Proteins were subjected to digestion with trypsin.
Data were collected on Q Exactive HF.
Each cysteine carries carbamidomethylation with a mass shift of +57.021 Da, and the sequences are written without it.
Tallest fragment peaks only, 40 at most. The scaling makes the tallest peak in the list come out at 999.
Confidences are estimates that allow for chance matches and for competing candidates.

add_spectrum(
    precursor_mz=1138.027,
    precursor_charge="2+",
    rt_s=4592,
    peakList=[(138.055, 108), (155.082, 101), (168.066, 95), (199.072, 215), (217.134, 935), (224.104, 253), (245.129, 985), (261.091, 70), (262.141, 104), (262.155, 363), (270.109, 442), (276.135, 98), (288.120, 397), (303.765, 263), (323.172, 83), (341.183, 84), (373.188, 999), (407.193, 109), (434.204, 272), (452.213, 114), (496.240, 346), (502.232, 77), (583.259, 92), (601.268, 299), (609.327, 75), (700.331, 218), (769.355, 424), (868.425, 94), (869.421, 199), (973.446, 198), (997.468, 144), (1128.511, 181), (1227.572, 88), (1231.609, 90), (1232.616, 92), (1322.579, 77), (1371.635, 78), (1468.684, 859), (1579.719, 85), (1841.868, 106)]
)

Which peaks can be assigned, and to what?
199.072: b(2)-H2O | 262.141: y(2) | 270.109: b(3)-H2O | 288.120: b(3) | 341.183: internal-PGSV | 373.188: internal-PFQ | 496.240: y(4) | 502.232: internal-EVCI | 601.268: internal-PGSVME | 609.327: y(5) | 769.355: y(6) | 868.425: y(7) | 997.468: y(8) | 1128.511: y(9) | 1227.572: y(10) | 1371.635: y(12) | 1468.684: y(13) | 1579.719: y(14)-NH3

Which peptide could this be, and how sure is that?
ESAFPFQPGSVMEVCISFDK [almost certain]

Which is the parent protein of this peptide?
Galectin (A0A9L0R105), residues 164 to 183 (not unique: other genes encoding it, 6).

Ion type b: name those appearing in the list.
b3.